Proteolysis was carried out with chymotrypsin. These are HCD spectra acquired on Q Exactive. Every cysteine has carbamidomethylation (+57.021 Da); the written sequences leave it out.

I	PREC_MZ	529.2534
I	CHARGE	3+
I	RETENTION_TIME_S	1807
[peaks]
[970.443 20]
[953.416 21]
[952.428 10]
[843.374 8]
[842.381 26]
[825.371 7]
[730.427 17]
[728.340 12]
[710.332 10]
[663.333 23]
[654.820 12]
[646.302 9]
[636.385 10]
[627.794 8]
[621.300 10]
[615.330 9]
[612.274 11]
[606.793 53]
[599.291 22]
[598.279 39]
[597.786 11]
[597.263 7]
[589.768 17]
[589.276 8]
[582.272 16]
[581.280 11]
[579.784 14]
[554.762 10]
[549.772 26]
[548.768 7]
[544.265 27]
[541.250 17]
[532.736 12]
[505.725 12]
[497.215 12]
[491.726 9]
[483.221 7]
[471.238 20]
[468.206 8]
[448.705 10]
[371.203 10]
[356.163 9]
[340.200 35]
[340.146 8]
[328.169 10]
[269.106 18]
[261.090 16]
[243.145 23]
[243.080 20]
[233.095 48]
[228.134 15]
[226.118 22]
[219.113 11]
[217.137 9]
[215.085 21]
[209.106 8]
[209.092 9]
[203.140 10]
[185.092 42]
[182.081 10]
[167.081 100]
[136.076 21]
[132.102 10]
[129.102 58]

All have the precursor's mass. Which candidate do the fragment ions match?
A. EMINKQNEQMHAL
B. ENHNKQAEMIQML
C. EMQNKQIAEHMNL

Select A (EMINKQNEQMHAL).

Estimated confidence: 0.99
Identified fragments:
| m/z | ion |
|---|---|
| 606.793 | y10++ |
| 233.095 | a2+ |
| 598.279 | y10-NH3++ |
| 340.200 | y3+ |
| 549.772 | y9++ |
| 842.381 | y7+ |
| 663.333 | y11++ |
| 243.145 | internal NK |
| 599.291 | y5+ |
| 953.416 | y8-NH3+ |
| 243.080 | b2-H2O+ |
| 970.443 | y8+ |
| 471.238 | y4+ |
| 269.106 | internal MH |
| 261.090 | b2+ |
| 582.272 | y5-NH3+ |
| 228.134 | internal IN |
| 728.340 | y6+ |
| 654.820 | y11-NH3++ |
| 597.786 | y10-H2O++ |
| 710.332 | y6-H2O+ |
| 203.140 | y2+ |
| 371.203 | internal NKQ |
| 952.428 | y8-H2O+ |
| 132.102 | y1+ |
| 356.163 | b3-H2O+ |
| 209.106 | internal HA |
| 468.206 | internal QMHA |
| 340.146 | internal MHA |